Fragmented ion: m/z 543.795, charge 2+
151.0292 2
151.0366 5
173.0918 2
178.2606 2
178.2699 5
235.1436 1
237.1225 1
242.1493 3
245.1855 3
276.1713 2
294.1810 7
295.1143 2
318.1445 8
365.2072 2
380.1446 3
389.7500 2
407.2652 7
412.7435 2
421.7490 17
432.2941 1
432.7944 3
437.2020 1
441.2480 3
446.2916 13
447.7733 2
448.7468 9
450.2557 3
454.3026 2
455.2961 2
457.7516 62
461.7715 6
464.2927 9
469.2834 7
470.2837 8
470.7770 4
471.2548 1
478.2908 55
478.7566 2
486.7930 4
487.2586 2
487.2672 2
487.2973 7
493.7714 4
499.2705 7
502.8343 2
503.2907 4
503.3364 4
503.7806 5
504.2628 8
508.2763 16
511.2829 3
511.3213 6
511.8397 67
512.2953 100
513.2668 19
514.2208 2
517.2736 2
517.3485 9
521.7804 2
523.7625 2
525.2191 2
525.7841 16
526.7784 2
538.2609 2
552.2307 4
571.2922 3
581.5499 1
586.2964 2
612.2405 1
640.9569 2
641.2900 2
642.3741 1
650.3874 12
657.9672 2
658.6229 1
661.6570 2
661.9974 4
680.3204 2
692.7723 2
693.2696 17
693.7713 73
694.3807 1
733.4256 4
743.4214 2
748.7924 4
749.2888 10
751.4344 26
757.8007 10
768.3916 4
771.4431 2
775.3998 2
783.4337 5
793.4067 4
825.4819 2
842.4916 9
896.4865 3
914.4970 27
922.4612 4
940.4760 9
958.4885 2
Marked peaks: 294.18 is y2 +FK; 407.27 is y3 +L; 650.39 is y5 +DK; 751.43 is y6 +T; 914.50 is y7 +Y; 457.75 is y7^2; 508.28 is y8^2 +T; 173.09 is b2 +AT; 437.20 is b4 +YT; 552.23 is b5 +D; 680.32 is b6 +K; 793.41 is b7 +L; 940.48 is b8 +F; 276.17 is y2-18; 517.35 is y4-18; 733.43 is y6-18; 896.49 is y7-18; 448.75 is y7-18^2; 499.27 is y8-18^2; 318.14 is b3-18; 775.40 is b7-18; 922.46 is b8-18; 380.14 is internal-YTD
ID: ATYTDKLFK
Confidence in the match: very strong
Modifications: none | Calculated monoisotopic mass: 1085.5757 Da | Matched intensity: 28% | Protein match: Cartilage acidic protein 1 (CRTAC1, Q9NQ79) | Protein positions: 143-151 | Organism: Homo sapiens | Neutral mass: 1085.575 Da | Residues whose order the peaks leave open: none

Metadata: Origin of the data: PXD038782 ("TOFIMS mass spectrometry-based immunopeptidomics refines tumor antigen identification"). The sample material stems from Homo sapiens. The study implements ion mobility timsTOF mass spectrometry for immunopeptidomics of HLA-presented peptides and compares it with orbitrap-based immunopeptidomics on benign and malignant primary samples of solid tissue and hematological origin. Benign tissue immunopeptidomes were used to build reference databases and to identify tumor antigens. Experimental condition: extract: HLA ligand immunoaffinity purification; method: Orbitrap Fusion Lumos DDA. Digestion protocol: none (no protease). Fragmentation was carried out by CID.